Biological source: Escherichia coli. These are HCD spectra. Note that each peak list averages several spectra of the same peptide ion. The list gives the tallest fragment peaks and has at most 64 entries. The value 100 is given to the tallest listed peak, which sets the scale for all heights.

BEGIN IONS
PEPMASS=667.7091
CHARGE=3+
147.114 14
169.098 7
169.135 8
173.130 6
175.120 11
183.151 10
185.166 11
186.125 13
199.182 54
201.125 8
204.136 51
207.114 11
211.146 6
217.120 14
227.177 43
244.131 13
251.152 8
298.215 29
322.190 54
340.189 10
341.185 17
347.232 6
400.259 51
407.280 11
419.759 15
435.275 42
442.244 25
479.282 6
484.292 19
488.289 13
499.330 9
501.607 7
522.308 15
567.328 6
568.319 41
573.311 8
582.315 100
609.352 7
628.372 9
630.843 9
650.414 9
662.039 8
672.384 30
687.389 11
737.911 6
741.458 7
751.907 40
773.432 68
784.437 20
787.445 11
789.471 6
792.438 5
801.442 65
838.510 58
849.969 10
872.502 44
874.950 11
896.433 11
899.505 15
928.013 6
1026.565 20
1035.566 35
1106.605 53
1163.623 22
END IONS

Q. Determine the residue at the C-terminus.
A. Lysine, written K.

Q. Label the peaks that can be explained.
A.
- y1, 147.114
- y2, 204.136
- y4, 400.259
- y5, 499.330
- y6, 628.372
- y7, 741.458
- y8, 838.510
- y8++, 419.759
- y9++, 488.289
- y11++, 609.352
- b4, 442.244
- b7, 784.437
- b9, 1026.565
- b10, 1163.623
- b10++, 582.315
- b11++, 630.843
- b12++, 687.389
- b13++, 751.907
- b14++, 801.442
- b15++, 849.969
- b16++, 899.505
- b17++, 928.013
- y2-H2O, 186.125
- y9-H2O++, 479.282
- b10-H2O++, 573.311
- b14-H2O++, 792.438
- precursor-NH3+++, 662.039
- internal PI-CO, 183.151
- internal PI, 211.146
- internal KD, 244.131
- internal PIE, 340.189

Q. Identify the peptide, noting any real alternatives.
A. RGLDVKDLEHPIEVPVGK
Estimated probability: 99%

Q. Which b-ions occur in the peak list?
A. b4, b7, b9, b10, b11, b12, b13, b14, b15, b16 and b17.

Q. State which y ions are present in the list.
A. y1, y2, y4, y5, y6, y7, y8, y9 and y11.